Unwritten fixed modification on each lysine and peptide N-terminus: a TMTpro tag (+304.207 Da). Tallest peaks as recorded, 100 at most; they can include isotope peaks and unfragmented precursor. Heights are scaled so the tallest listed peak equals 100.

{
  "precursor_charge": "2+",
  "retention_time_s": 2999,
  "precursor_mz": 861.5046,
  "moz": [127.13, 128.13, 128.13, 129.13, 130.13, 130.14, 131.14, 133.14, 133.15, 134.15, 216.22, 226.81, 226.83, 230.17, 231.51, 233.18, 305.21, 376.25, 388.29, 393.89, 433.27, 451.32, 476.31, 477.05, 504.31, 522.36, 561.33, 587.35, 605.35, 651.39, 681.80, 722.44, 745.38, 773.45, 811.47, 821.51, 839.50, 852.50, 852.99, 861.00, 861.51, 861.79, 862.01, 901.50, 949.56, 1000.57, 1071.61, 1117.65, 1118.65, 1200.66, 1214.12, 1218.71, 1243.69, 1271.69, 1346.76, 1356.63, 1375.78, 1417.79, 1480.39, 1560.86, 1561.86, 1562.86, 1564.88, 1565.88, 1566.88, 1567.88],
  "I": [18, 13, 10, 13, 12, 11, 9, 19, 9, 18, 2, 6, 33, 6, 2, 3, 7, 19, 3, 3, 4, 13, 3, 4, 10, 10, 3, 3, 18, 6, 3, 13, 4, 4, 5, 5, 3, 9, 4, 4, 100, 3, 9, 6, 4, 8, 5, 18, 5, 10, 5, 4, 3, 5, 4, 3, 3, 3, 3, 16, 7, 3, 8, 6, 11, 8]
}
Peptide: AGATPAQVAEAK
Conf.: 0.99
Modifications: only the fixed ones
Formula: C63[13C]14H130N16[15N]4O23
Mass error: -1.3 ppm
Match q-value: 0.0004
Protein match: peptidylprolyl isomerase (ppiD, Q6MRQ5)
Fragment ions:
m/z 127.13: tag reporter
m/z 128.13: tag reporter
m/z 128.13: tag reporter
m/z 129.13: tag reporter
m/z 130.13: tag reporter
m/z 130.14: tag reporter
m/z 131.14: tag reporter
m/z 133.14: tag reporter
m/z 133.15: tag reporter
m/z 134.15: tag reporter
m/z 305.21: tag ion
m/z 376.25: b1
m/z 433.27: b2
m/z 451.32: y1
m/z 476.31: a3
m/z 504.31: b3
m/z 522.36: y2
m/z 587.35: b4-H2O
m/z 605.35: b4
m/z 651.39: y3
m/z 722.44: y4
m/z 773.45: b6
m/z 821.51: y5
m/z 852.50: prec-H2O^2+
m/z 901.50: b7
m/z 949.56: y6
m/z 1000.57: b8
m/z 1071.61: b9
m/z 1117.65: y8
m/z 1118.65: y8 13C
m/z 1200.66: b10
m/z 1218.71: y9
m/z 1243.69: a11
m/z 1271.69: b11
m/z 1346.76: y11

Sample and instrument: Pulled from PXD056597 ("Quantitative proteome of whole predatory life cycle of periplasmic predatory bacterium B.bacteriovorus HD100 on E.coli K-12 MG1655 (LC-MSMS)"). The sample comes from Bdellovibrio bacteriovorus HD100. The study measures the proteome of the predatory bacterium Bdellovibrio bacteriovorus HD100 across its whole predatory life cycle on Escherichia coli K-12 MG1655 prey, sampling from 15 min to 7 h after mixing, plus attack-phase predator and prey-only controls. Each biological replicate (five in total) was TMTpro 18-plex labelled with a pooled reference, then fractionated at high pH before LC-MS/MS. Conditions of this sample: strain: HD100 and K-12 MG1655; material: cell pellet; genotype: wild type; medium: Ca/HEPES buffer. Digested with trypsin. The mass spectrometer used for acquisition was Orbitrap Fusion Lumos.